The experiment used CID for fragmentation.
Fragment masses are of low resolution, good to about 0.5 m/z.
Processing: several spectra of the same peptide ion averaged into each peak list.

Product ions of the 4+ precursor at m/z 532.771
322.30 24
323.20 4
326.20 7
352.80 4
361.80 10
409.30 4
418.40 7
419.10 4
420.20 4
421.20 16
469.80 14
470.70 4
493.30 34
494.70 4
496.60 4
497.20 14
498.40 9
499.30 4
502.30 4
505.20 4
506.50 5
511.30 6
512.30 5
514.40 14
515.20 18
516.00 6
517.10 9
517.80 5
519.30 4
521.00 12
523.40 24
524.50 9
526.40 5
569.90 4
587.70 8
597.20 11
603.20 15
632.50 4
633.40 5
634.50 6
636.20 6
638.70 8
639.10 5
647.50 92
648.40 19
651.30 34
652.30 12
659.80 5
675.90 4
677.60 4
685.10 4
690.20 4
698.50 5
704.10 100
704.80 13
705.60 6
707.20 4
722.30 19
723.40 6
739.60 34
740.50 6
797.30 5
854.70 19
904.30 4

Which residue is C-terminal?
R = arginine.

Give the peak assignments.
y3 +VFR (421.20), y5 +DD (651.30), y6 +A (722.30), y6++ (361.80), b12++ (647.50), b13++ +L (704.10), b13+++ (469.80), b14++ +A (739.60), b14+++ (493.30), b16++ +DD (854.70), y16+++ or b17+++ (603.20), y5 13C (652.30), y6 13C (723.40)

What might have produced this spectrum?
AYSHVPHPFGTVLADDVFR [almost certain]

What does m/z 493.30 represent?
Ion b14+++ is the peak at m/z 493.30: the first 14 residues (AYSHVPHPFGTVLA), charge 3+.

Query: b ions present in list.
b12, b13, b14 and b16.

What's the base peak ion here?
It is b13++ at m/z 704.10: the first 13 residues (AYSHVPHPFGTVL), charge 2+.